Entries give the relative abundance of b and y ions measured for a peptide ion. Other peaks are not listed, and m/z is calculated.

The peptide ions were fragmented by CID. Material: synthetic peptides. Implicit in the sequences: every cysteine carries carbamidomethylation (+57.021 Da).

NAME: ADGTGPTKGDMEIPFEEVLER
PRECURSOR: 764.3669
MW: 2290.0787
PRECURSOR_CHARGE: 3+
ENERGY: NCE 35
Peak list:
{1273.573, 410} [b13]  {1160.489, 120} [b12]  {1131.604, 30} [y9]  {1058.991, 70} [b20 2+]  {1031.446, 20} [b11]  {1018.520, 999} [y8]  {994.469, 80} [b19 2+]  {973.980, 30} [y17 2+]  {945.469, 30} [y16 2+]  {937.927, 60} [b18 2+]
{921.468, 70} [y7]  {900.406, 10} [b10]  {888.393, 30} [b17 2+]  {823.872, 50} [b16 2+]  {774.399, 100} [y6]  {728.357, 50} [b8]  {685.816, 60} [b14 2+]  {645.357, 70} [y5]  {637.290, 390} [b13 2+]  {630.827, 10} [y10 2+]
{600.262, 20} [b7]  {580.748, 200} [b12 2+]  {566.306, 110} [y9 2+]  {516.314, 40} [y4]  {509.764, 799} [y8 2+]  {417.246, 40} [y3]  {345.140, 10} [b4]  {304.162, 40} [y2]
$$$$

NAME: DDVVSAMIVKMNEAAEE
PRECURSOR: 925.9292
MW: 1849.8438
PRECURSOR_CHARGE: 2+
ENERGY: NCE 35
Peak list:
{1574.755, 340} [b15]  {1521.729, 10} [y14]  {1503.718, 220} [b14]  {1432.681, 300} [b13]  {1422.660, 110} [y13]  {1335.628, 90} [y12]  {1303.638, 170} [b12]  {1264.591, 170} [y11]  {1189.596, 240} [b11]  {1133.551, 240} [y10]
{1058.555, 110} [b10]  {1020.467, 460} [y9]  {930.460, 170} [b9]  {868.416, 110} [y16 2+]  {852.403, 999} [b16 2+]  {831.392, 400} [b8]  {810.902, 70} [y15 2+]  {793.303, 270} [y7]  {787.881, 210} [b15 2+]  {761.368, 90} [y14 2+]
{752.363, 190} [b14 2+]  {718.308, 210} [b7]  {716.844, 150} [b13 2+]  {711.834, 20} [y13 2+]  {668.318, 40} [y12 2+]  {662.263, 130} [y6]  {652.323, 20} [b12 2+]  {632.799, 30} [y11 2+]  {595.301, 10} [b11 2+]  {587.267, 80} [b6]
{567.279, 40} [y10 2+]  {548.220, 80} [y5]  {516.230, 30} [b5]  {429.198, 50} [b4]  {419.177, 120} [y4]  {348.140, 60} [y3]  {330.130, 50} [b3]  {277.103, 50} [y2]
$$$$

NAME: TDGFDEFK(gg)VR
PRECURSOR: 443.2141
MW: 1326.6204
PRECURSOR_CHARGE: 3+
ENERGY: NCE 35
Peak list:
{907.463, 20} [y6]  {812.310, 20} [b7]  {792.436, 20} [y5]  {665.241, 90} [b6]  {663.394, 100} [y4]  {613.794, 250} [y9 2+]  {556.280, 999} [y8 2+]  {536.199, 80} [b5]  {527.769, 130} [y7 2+]  {516.325, 240} [y3]
{454.235, 100} [y6 2+]  {421.172, 20} [b4]  {396.722, 100} [y5 2+]  {332.200, 190} [y4 2+]  {274.187, 320} [y2]  {258.666, 60} [y3 2+]  {217.082, 220} [b2]  {175.119, 80} [y1]
$$$$

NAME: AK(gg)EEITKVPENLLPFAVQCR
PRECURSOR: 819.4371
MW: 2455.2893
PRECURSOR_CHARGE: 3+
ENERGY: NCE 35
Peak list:
{1579.869, 40} [b13]  {1466.785, 10} [b12]  {1443.741, 10} [y12]  {1239.658, 10} [b10]  {1103.603, 10} [y9]  {1072.064, 50} [y18 2+]  {1061.581, 10} [b18 2+]  {1013.563, 120} [b8]  {1007.543, 40} [y17 2+]  {997.552, 40} [b17 2+]
{990.519, 90} [y8]  {948.017, 30} [b16 2+]  {943.022, 10} [y16 2+]  {914.494, 20} [b7]  {912.499, 10} [b15 2+]  {886.480, 40} [y15 2+]  {877.435, 999} [y7]  {838.965, 20} [b14 2+]  {835.956, 10} [y14 2+]  {790.438, 859} [b13 2+]
{786.399, 20} [b6]  {780.382, 40} [y6]  {771.909, 10} [y13 2+]  {733.896, 260} [b12 2+]  {722.374, 120} [y12 2+]  {685.352, 40} [b5]  {677.354, 30} [b11 2+]  {633.314, 70} [y5]  {620.333, 10} [b10 2+]  {572.267, 10} [b4]
{562.277, 50} [y4]  {507.285, 10} [b8 2+]  {495.763, 30} [y8 2+]  {463.208, 30} [y3]  {443.225, 10} [b3]  {439.221, 130} [y7 2+]
$$$$

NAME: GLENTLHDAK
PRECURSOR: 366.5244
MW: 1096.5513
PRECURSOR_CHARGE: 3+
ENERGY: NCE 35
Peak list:
{464.230, 999} [y8 2+]  {440.712, 20} [b8 2+]  {399.709, 50} [y7 2+]  {218.150, 40} [y2]  {171.113, 120} [b2]
$$$$

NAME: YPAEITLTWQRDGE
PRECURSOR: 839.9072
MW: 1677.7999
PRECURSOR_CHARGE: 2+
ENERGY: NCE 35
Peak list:
{1418.691, 140} [y12]  {1359.706, 30} [b11]  {1347.654, 170} [y11]  {1218.611, 400} [y10]  {1203.604, 120} [b10]  {1105.527, 979} [y9]  {1075.546, 80} [b9]  {1004.480, 460} [y8]  {891.396, 999} [y7]  {889.467, 90} [b8]
{790.348, 859} [y6]  {788.419, 320} [b7]  {766.381, 260} [b13 2+]  {758.376, 470} [y13 2+]  {737.870, 609} [b12 2+]  {709.849, 110} [y12 2+]  {680.356, 280} [b11 2+]  {675.335, 190} [b6]  {674.331, 90} [y11 2+]  {609.809, 40} [y10 2+]
{604.269, 310} [y5]  {574.287, 220} [b5]  {553.267, 20} [y9 2+]  {502.743, 10} [y8 2+]  {476.210, 300} [y4]  {461.203, 220} [b4]  {332.160, 70} [b3]  {320.109, 10} [y3]  {261.123, 40} [b2]
$$$$